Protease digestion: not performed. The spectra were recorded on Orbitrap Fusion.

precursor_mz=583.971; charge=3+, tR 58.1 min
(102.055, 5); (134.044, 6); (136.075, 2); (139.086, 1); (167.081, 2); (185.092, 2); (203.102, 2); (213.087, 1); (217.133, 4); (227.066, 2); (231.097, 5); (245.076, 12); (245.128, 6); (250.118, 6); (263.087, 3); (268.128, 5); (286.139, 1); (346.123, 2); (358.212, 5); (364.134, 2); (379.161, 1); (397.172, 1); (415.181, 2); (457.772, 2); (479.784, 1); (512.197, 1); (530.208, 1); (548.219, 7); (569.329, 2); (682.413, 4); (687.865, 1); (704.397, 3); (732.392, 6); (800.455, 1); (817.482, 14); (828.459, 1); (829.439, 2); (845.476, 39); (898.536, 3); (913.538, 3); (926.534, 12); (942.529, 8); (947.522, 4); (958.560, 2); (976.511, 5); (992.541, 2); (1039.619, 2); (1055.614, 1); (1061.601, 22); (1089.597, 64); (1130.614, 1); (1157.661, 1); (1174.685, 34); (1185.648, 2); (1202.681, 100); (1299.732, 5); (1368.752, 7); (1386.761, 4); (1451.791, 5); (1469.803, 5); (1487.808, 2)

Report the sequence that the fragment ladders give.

The precursor, m/z 583.971 with charge state 3+, has neutral mass 1748.891 Da.

The y-ion series, read from the C-terminus, with a start of 19.018 (water plus a proton):
y1 134.044: +115.026 = D
y2 263.087: +129.043 = E
y3 364.134: +101.047 = T
y5 548.219: +184.085 = possibly P + S
Beyond the last y ion, up to the whole peptide (MH+): 1201.68 = a gap of unknown composition

b ladder from the N-terminus, baseline proton = 1.007:
b(n) 569.329: +568.322 = a gap of unknown composition
b(n) 732.392: +163.063 = Y
b(n) 845.476: +113.084 = L/I
b(n) 942.529: +97.053 = P
b(n) 1089.597: +147.068 = F
b(n) 1202.681: +113.084 = L/I
b(n) 1299.732: +97.051 = P
b(n) 1386.761: +87.029 = S
b(n) 1487.808: +101.047 = T
From the end of the b ladder to the whole peptide (MH+, less water): 244.08 = possibly D + E, or M(+15.99) + P

Combined: <gap 568.322>YLPFLPSTED. These steps give only the mass of each gap. I and L are not distinguished.

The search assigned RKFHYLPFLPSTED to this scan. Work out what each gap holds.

568.322 = RKFH (calculated 568.323)
The peptide's calculated mass is 1748.889 Da.

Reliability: high, 99%
Explained peaks: {"1202.681": "b9+", "1089.597": "b8+", "845.476": "b6+", "1174.685": "a9+", "1061.601": "a8+", "817.482": "a6+", "245.076": "y2-H2O+", "942.529": "b7+", "1368.752": "b11-H2O+", "548.219": "y5+", "245.128": "int(PF)", "732.392": "b5+", "134.044": "y1+", "358.212": "int(LPF)", "268.128": "int(PST-H2O)", "1469.803": "b12-H2O+", "102.055": "immonium E", "1299.732": "b10+", "231.097": "int(TE)", "217.133": "int(PF-CO)", "1386.761": "b11+", "704.397": "a5+", "263.087": "y2+", "185.092": "int(PS)", "203.102": "int(TE-CO)", "1487.808": "b12+", "167.081": "int(PS-H2O)", "415.181": "int(PSTE)", "1185.648": "b9-NH3+", "346.123": "y3-H2O+", "364.134": "y3+", "136.075": "immonium Y", "569.329": "b4+", "213.087": "int(TE-H2O)", "286.139": "int(PST)", "530.208": "y5-H2O+"}